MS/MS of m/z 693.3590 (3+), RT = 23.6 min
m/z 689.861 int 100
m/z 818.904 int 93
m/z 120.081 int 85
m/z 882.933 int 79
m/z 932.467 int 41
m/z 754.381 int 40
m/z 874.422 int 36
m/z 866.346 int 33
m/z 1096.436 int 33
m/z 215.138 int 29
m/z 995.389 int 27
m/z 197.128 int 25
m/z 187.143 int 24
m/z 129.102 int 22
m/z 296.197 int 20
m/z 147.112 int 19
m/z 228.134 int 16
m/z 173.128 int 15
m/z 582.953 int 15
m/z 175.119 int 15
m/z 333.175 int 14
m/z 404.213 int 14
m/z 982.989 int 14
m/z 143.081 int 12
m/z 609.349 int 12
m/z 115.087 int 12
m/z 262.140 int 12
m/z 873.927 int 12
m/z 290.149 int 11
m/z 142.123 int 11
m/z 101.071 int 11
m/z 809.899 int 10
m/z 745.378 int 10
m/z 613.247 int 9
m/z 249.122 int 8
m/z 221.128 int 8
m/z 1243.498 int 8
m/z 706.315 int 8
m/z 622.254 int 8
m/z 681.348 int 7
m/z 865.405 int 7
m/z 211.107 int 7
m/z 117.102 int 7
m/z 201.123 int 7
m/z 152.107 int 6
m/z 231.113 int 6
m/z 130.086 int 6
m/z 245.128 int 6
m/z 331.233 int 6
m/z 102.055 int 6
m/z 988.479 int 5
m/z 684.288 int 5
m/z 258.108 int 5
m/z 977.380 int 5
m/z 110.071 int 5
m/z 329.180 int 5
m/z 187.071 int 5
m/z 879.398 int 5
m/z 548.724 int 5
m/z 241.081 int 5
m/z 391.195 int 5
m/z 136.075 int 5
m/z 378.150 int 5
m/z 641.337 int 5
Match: LTVQEEPATTNREPSHIR
How sure: almost certain
Mods: none | Chemical formula: C87H144N28O31 | Backbone bonds with an ion: 9 of 17 | Species: Homo sapiens | Precursor neutral mass: 2077.055 Da
Assigned peaks:
  101.071 imm Q
  102.055 imm E
  110.071 imm H
  173.128 internal TV-CO
  175.119 y1
  187.143 a2
  197.128 b2-H2O
  201.123 internal TV
  215.138 b2
  228.134 internal VQ
  258.108 internal QE
  296.197 b3-H2O
  329.180 internal TVQ
  609.349 y5
  641.337 y11(2+)
  681.348 y12-NH3(2+)
  689.861 y12(2+)
  745.378 y13-H2O(2+)
  754.381 y13(2+)
  809.899 y14-H2O(2+)
  818.904 y14(2+)
  873.927 y15-H2O(2+)
  874.422 y15-NH3(2+)
  882.933 y15(2+)
  932.467 y16(2+)
  982.989 y17(2+)

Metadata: Organism of origin: Homo sapiens. Sample details: material: ejaculated spermatozoa. Digestion enzyme: trypsin. Fragmentation = HCD.